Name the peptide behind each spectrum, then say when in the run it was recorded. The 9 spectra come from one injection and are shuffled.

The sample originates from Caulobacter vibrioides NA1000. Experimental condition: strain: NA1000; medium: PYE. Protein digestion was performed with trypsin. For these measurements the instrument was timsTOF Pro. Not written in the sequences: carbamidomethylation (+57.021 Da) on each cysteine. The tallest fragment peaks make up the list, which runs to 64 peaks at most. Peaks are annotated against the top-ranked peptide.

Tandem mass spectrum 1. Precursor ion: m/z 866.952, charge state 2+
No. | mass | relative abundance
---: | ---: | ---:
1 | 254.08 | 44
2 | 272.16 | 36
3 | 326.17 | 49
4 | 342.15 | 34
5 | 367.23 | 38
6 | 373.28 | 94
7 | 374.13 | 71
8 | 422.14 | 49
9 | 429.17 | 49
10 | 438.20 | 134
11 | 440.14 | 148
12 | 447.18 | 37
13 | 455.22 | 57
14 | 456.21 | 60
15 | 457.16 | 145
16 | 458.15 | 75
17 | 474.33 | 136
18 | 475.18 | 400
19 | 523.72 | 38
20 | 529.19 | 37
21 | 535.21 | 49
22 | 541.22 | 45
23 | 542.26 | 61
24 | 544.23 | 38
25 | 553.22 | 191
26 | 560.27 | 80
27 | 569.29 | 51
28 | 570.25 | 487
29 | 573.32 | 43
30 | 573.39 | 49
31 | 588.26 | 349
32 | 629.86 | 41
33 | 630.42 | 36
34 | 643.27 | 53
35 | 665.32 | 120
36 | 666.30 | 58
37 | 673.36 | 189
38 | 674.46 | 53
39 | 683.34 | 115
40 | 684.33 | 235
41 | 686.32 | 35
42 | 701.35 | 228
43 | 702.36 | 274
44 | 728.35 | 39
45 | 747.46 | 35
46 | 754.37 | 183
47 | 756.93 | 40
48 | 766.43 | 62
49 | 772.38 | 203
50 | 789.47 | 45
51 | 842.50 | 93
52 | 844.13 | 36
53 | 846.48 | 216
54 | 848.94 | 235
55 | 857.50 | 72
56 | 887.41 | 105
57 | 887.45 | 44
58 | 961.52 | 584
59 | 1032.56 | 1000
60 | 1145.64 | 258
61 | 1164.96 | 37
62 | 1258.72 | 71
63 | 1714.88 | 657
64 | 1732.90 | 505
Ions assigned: y3 = 373.28, y4 = 474.33, y5 = 573.39, y7 = 789.47, y8 = 846.48, y9 = 961.52, y10 = 1032.56, y11 = 1145.64, y11²⁺ = 573.32, y12 = 1258.72, y12²⁺ = 629.86, b4 = 374.13, b5 = 475.18, b6 = 588.26, b7 = 701.35, b8 = 772.38, b9 = 887.41, y15-H2O²⁺ = 756.93, b5-H2O = 457.16, b5-NH3 = 458.15, b6-H2O = 570.25, b7-H2O = 683.34, b7-NH3 = 684.33, b8-H2O = 754.37, a5 = 447.18, a6 = 560.27, int(GTL) = 272.16
ID: DSNGTLLADGDTVTLIK (prob. 0.99)
Retention time: 43.0 min

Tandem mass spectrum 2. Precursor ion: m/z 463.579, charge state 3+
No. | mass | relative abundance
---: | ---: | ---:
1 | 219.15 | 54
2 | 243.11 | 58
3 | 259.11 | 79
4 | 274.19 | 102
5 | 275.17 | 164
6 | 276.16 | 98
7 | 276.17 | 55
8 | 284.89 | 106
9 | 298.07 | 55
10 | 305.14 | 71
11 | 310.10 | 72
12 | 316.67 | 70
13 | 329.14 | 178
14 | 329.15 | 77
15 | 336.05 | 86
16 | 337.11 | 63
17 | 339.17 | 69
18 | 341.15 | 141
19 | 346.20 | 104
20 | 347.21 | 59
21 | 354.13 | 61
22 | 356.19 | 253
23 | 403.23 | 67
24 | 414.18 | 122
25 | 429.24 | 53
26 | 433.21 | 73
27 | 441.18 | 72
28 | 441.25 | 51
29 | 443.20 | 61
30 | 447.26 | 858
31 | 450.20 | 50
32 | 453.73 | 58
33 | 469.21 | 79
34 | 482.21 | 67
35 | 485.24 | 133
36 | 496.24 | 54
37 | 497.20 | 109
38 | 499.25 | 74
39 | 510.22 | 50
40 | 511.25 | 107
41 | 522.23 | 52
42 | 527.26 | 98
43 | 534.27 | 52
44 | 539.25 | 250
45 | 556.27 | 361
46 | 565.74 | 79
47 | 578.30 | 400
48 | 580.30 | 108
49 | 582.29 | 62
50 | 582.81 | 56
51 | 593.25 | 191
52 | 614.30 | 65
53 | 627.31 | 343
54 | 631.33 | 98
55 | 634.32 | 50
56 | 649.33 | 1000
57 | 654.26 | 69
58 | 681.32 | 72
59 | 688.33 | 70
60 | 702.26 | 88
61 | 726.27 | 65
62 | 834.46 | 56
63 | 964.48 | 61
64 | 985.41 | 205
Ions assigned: y3 = 275.17, y4 = 346.20, y5 = 447.26, y6 = 578.30, y7 = 649.33, b3 = 356.19, b4 = 485.24, b5 = 556.27, b6 = 627.31, y5-H2O = 429.24, y7-H2O = 631.33, b5-NH3 = 539.25, int(NQ) = 243.11, int(QEA) = 329.14
ID: LNQEAAIAMTAGAK (prob. 0.99)
Retention time: 28.3 min

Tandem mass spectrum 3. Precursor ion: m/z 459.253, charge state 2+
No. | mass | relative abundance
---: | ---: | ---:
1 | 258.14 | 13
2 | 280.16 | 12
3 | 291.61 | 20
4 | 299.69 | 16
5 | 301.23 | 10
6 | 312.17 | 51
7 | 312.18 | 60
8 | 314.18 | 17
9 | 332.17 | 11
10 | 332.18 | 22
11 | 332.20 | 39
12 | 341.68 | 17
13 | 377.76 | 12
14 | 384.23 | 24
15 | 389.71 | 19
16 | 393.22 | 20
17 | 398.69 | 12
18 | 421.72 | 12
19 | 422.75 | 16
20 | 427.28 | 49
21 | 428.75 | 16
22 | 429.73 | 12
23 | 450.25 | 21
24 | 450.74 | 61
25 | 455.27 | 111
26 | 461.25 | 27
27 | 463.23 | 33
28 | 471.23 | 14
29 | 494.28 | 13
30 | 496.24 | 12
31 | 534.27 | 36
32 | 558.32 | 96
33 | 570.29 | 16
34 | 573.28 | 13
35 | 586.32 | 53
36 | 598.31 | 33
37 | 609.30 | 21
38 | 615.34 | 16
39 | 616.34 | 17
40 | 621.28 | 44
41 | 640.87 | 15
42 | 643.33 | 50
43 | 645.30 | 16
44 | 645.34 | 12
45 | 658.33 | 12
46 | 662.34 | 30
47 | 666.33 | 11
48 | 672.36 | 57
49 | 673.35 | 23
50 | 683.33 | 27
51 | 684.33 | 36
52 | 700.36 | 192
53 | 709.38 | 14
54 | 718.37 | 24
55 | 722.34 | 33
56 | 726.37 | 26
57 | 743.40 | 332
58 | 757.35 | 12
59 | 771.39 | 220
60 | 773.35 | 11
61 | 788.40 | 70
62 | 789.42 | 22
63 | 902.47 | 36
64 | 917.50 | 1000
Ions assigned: y4 = 332.20, y5 = 463.23, y6 = 534.27, y7 = 662.34, b3 = 384.23, b4 = 455.27, b5 = 586.32, b6 = 643.33, b7 = 700.36, b8 = 771.39, y3-NH3 = 258.14, y4-H2O = 314.18, y7-NH3 = 645.30, b7-NH3 = 683.33, b7-H2O²⁺ = 341.68, a4 = 427.28, a5 = 558.32, a6 = 615.34, a7 = 672.36, a8 = 743.40, parent-H2O²⁺ = 450.25, parent-NH3²⁺ = 450.74, parent = 917.50
ID: RVQAMGGAK (prob. 0.99)
Retention time: 8.5 min

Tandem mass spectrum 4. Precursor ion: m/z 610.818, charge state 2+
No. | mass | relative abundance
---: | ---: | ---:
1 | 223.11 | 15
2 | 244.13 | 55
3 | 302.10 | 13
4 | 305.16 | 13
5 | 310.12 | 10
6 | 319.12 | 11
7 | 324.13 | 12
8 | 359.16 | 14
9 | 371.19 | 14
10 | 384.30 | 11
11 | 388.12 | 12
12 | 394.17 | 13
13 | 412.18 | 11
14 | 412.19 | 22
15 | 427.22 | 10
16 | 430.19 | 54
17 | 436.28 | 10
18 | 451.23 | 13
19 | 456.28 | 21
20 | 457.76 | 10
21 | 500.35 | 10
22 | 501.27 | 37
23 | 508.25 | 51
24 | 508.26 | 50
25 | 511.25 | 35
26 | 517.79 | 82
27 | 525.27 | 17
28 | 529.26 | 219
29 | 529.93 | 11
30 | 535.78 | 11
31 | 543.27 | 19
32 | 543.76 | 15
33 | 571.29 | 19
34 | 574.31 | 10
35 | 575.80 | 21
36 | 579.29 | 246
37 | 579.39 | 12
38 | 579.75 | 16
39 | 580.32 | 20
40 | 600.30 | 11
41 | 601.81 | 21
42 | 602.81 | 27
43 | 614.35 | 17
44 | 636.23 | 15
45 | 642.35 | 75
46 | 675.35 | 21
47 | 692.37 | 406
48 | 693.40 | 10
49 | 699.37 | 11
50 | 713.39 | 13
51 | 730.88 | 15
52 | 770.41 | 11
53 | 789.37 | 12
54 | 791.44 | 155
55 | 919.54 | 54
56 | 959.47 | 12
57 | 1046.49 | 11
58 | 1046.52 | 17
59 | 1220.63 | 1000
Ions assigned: y3 = 451.23, y4 = 508.25, y5 = 579.29, y6 = 692.37, y7 = 791.44, y8 = 919.54, y9²⁺ = 517.79, b3 = 302.10, b4 = 430.19, b5 = 529.26, b6 = 642.35, b7 = 713.39, b8 = 770.41, b10 = 1046.52, y6-NH3 = 675.35, b4-H2O = 412.18, b5-H2O = 511.25, a5 = 501.27, a6 = 614.35, parent-H2O²⁺ = 601.81, parent = 1220.63, int(DK) = 244.13, int(DDK) = 359.16
ID: ADDKVLAGFER (prob. 0.99)
Retention time: 27.0 min

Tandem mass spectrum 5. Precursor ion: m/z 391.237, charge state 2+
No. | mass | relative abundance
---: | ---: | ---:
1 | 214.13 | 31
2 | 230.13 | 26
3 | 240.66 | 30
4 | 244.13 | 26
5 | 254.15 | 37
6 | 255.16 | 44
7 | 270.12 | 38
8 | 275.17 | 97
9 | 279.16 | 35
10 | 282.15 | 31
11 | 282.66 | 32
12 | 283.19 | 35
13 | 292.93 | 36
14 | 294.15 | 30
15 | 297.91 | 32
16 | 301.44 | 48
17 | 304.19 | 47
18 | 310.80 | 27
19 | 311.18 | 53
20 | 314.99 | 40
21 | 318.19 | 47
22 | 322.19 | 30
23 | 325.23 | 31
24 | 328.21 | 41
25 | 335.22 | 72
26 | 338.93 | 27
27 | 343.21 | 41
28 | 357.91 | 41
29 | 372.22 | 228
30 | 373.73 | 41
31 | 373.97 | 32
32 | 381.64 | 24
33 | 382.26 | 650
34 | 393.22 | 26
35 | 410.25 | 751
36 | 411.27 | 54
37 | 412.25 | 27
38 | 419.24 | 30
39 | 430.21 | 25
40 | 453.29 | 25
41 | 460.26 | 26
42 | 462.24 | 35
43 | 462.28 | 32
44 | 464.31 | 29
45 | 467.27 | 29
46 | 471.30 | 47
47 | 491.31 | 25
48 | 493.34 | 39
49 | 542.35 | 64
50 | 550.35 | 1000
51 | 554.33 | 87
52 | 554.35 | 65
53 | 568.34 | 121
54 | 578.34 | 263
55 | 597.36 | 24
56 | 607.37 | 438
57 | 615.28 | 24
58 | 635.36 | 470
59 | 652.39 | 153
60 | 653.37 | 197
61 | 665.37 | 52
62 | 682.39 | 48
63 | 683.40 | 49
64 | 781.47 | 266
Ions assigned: y3 = 275.17, y4 = 372.22, y6 = 568.34, b2 = 214.13, b3 = 311.18, b4 = 410.25, b5²⁺ = 254.15, b6 = 578.34, b7 = 635.36, b7²⁺ = 318.19, b3-NH3 = 294.15, b4-NH3 = 393.22, a3 = 283.19, a4 = 382.26, a6 = 550.35, a7 = 607.37, parent = 781.47
ID: GRPVPAGK (prob. 0.99)
Retention time: 8.1 min

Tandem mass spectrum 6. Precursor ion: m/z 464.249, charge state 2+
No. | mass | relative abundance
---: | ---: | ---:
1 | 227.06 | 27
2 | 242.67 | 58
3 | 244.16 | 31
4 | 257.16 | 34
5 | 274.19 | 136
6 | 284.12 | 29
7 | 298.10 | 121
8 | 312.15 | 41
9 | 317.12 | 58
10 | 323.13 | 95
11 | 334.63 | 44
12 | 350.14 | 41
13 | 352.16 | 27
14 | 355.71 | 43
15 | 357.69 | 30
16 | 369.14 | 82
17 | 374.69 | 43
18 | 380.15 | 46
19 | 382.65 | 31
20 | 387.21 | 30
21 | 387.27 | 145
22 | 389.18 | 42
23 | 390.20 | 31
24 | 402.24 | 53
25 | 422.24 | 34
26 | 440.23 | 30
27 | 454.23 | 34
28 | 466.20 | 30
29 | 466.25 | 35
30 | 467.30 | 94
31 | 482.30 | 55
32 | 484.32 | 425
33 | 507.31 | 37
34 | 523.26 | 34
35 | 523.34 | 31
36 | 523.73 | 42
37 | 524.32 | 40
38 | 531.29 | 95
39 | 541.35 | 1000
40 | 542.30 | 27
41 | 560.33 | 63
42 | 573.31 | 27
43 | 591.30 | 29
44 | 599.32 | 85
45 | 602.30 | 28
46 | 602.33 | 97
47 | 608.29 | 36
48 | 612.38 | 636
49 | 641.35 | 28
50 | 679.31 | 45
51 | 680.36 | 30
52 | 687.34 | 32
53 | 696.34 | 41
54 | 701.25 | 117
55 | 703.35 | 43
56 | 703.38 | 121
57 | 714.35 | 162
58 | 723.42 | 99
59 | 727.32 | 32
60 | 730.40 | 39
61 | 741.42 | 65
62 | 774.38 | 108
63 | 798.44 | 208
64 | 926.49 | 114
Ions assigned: y2 = 274.19, y3 = 387.27, y4 = 484.32, y4²⁺ = 242.67, y5 = 541.35, y6 = 612.38, y7 = 741.42, y8 = 798.44, y2-NH3 = 257.16, y4-NH3 = 467.30, y5-NH3 = 524.32, y7-H2O = 723.42, b3-H2O = 298.10, b4-H2O = 369.14
ID: EGEAGPIVR (prob. 0.99)
Retention time: 16.8 min

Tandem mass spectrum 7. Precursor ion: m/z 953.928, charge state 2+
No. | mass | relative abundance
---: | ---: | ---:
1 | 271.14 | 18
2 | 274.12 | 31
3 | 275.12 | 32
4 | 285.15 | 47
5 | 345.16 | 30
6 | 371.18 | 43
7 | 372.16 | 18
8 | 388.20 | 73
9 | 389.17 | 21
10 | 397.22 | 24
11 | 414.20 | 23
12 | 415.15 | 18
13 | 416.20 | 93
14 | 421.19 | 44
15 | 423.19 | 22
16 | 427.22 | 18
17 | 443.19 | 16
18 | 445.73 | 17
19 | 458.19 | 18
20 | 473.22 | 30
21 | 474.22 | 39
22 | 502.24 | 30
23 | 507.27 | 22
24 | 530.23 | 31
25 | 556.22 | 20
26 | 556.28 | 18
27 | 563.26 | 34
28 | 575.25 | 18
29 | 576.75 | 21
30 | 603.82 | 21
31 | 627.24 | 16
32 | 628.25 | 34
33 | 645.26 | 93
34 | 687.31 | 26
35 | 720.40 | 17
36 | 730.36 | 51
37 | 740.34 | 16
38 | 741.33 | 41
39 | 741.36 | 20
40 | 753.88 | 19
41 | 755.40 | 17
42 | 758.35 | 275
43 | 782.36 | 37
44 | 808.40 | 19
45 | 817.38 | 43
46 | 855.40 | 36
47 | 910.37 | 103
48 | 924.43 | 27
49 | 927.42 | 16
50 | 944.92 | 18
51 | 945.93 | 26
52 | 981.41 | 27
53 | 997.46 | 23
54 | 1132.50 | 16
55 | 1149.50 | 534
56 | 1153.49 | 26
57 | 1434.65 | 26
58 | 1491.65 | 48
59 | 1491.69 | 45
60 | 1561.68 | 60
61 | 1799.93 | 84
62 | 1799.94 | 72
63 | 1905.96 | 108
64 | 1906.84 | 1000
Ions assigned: y3 = 421.19, y5 = 563.26, y8 = 910.37, y9 = 981.41, y11 = 1149.50, y11²⁺ = 575.25, y14 = 1434.65, y15 = 1491.65, y17²⁺ = 817.38, b3 = 274.12, b4 = 345.16, b5 = 416.20, b6 = 473.22, b7 = 530.23, b8 = 645.26, b9 = 758.35, b10 = 855.40, b12 = 997.46, y4-H2O = 474.22, b8-H2O = 627.24, b9-H2O = 740.34, a5 = 388.20, a7 = 502.24, parent-H2O²⁺ = 944.92, parent = 1906.84, int(AAAG) = 271.14, int(AAAA) = 285.15
ID: MAAAAGGDLPAAEMSAAMDR (prob. 0.99)
Retention time: 38.0 min

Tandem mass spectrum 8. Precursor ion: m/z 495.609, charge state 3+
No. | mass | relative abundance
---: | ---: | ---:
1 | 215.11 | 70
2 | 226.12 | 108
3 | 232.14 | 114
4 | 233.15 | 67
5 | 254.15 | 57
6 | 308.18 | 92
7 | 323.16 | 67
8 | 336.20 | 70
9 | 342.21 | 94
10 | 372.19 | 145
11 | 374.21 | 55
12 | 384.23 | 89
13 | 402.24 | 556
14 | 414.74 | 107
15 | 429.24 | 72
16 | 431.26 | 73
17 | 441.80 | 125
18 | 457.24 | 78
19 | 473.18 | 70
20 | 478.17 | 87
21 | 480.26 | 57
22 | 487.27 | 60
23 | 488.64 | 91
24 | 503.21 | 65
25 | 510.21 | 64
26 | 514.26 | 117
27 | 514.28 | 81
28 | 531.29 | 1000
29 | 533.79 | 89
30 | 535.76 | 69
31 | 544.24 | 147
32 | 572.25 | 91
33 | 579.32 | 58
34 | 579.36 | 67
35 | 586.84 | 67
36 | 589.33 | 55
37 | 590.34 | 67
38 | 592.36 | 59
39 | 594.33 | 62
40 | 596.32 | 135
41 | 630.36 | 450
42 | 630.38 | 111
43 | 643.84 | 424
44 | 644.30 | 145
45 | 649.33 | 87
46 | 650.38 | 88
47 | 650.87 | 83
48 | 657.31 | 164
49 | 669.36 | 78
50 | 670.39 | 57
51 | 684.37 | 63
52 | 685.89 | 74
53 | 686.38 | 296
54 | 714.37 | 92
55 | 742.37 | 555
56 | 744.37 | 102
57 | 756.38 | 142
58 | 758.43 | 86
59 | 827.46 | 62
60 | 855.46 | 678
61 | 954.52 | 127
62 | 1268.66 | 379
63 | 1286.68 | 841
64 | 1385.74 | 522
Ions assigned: y2 = 232.14, y4 = 402.24, y5 = 531.29, y6 = 630.36, y10²⁺ = 579.32, y11 = 1286.68, y11²⁺ = 643.84, y12 = 1385.74, b6 = 742.37, b7 = 855.46, b8 = 954.52, y2-NH3 = 215.11, y4-H2O = 384.23, y5-NH3 = 514.26, y11-H2O = 1268.66, y12-H2O²⁺ = 684.37, b5-NH3 = 596.32, a6 = 714.37, a7 = 827.46, int(EREE) = 544.24
ID: VVEREELVEGLGR (prob. 0.99)
Retention time: 27.8 min

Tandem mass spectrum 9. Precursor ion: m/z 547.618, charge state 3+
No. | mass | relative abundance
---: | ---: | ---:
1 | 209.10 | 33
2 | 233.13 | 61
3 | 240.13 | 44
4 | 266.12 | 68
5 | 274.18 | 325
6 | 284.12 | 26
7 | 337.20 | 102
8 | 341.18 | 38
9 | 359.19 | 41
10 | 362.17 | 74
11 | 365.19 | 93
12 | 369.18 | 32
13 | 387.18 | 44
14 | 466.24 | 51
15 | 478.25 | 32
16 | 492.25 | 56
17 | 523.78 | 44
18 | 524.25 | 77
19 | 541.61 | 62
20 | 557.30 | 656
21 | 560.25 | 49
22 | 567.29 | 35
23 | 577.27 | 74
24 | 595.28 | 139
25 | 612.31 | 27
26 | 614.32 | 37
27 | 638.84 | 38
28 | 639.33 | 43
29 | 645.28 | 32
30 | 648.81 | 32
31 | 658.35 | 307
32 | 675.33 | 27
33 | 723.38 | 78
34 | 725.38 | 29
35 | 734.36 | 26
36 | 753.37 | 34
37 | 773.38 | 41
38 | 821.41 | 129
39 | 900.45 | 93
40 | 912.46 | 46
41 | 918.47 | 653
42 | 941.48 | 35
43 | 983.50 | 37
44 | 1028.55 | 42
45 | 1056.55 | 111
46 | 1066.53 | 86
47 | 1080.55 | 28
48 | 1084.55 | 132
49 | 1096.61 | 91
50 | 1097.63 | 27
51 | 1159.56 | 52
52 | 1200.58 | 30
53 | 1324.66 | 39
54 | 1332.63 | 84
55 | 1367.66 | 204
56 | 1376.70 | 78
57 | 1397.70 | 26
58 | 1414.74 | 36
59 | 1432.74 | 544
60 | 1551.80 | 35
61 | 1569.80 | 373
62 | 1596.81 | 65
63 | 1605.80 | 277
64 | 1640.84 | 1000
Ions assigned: y2 = 274.18, y5 = 557.30, y6 = 658.35, y7 = 821.41, y8 = 918.47, y9²⁺ = 523.78, y11²⁺ = 638.84, y13 = 1432.74, y13³⁺ = 478.25, y14 = 1569.80, b2 = 209.10, b3 = 266.12, b4 = 365.19, b5 = 466.24, b6 = 595.28, b7 = 723.38, b9 = 983.50, b9²⁺ = 492.25, b10 = 1084.55, b13 = 1367.66, y8-H2O = 900.45, y9-H2O = 1028.55, y13-H2O = 1414.74, y14-H2O = 1551.80, b6-H2O = 577.27, b10-H2O = 1066.53, b13-H2O²⁺ = 675.33, a4 = 337.20, a6 = 567.29, a10 = 1056.55, parent-H2O³⁺ = 541.61, parent = 1640.84, int(PAD) = 284.12, int(TEK-H2O) = 341.18, int(TEK) = 359.19, int(PYT) = 362.17, int(PYTPAD) = 645.28
ID: AHGVTEKPYTPADVR (prob. 0.99)
Retention time: 16.2 min